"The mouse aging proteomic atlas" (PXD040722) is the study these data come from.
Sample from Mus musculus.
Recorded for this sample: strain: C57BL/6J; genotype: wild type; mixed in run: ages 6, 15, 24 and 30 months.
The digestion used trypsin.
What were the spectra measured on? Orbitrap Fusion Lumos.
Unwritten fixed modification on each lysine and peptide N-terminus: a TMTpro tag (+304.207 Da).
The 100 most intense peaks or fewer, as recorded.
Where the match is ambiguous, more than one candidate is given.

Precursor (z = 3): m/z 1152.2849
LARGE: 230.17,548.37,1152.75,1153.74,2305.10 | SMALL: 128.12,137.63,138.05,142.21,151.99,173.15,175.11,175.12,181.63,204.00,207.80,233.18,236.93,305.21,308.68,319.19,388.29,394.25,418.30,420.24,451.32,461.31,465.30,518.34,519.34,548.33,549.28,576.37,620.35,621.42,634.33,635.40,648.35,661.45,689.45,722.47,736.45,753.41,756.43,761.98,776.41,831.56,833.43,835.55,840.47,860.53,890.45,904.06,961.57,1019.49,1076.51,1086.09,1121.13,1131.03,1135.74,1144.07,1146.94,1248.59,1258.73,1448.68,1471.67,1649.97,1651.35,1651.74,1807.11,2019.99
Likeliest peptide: DEVQNEGTAAESDSPLKEDGLLPK (0.99)
Chemical formula: C130[13C]21H247N31[15N]6O53
Monoisotopic mass: 3453.8297 Da
Error: +0.9 ppm
Intensity explained: 28%
Bonds covered: 13 of 23
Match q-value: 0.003
Source protein: Cell cycle and apoptosis regulator protein 2 (Ccar2, Q8VDP4)
Species: Mus musculus
Neutral mass: 3453.833 Da
Peak annotations: 451.32: y1, 548.37: y2, 661.45: y3, 831.56: y5, 420.24: b1, 549.28: b2, 648.35: b3, 776.41: b4, 890.45: b5, 1019.49: b6, 1076.51: b7, 1248.59: b9, 1448.68: b11, 620.35: a3, 305.21: tag ion